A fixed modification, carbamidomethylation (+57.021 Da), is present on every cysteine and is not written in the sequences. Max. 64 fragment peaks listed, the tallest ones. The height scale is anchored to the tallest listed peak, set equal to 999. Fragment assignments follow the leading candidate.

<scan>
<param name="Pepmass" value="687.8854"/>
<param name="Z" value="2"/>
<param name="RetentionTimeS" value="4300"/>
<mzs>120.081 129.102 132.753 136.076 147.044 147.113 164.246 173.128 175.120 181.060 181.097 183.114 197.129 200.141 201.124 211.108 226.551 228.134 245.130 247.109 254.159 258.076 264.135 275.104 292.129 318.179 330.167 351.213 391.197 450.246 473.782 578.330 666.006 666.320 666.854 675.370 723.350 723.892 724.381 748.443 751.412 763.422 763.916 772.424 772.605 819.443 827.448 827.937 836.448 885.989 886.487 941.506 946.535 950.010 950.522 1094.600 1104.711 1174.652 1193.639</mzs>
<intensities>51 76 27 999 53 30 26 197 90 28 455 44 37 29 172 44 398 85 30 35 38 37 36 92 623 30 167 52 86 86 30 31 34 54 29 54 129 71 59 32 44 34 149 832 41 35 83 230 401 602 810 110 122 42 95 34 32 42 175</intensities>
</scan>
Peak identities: 147.113 = y1, 318.179 = y3, 578.330 = y5, 748.443 = y7, 946.535 = y9, 1174.652 = y11, 201.124 = b2, 330.167 = b3, 129.102 = y1-H2O, 183.114 = b2-H2O, 173.128 = a2, 120.081 = imm. F
Proposed peptide: TVEVPTGLFINGK
Match confidence: moderate, 80%
Competing matches: anything else (very weak, 20%)

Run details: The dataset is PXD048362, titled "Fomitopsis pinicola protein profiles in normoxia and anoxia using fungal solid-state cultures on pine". The specimen is from Fomitopsis pinicola. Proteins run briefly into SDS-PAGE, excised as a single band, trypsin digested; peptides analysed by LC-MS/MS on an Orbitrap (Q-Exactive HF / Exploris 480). Protease: trypsin. Run on Orbitrap Exploris 480.